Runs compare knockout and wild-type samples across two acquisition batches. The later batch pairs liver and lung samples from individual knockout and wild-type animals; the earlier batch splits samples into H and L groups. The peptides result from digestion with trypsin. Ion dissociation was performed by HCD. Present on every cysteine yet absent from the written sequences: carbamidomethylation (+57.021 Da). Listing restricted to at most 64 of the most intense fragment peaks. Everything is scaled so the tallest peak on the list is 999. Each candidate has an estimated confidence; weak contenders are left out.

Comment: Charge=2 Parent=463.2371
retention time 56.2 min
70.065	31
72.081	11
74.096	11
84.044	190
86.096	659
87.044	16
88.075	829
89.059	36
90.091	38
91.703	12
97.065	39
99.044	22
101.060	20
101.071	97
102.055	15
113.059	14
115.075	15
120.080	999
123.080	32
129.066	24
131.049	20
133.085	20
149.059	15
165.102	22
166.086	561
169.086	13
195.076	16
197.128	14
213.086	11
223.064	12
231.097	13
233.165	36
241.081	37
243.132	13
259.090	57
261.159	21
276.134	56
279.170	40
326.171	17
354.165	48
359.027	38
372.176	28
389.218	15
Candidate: EELFQLF (75%) or anything else (25%)
Fragment matches: 166.086 y1, 279.170 y2, 259.090 b2, 372.176 b3, 261.159 y2-H2O, 389.218 y3-H2O, 241.081 b2-H2O, 354.165 b3-H2O, 102.055 a1, 231.097 a2, 243.132 int EL, 276.134 int FQ, 84.044 immonium E-H2O, 86.096 immonium L/I, 101.071 immonium Q, 120.080 immonium F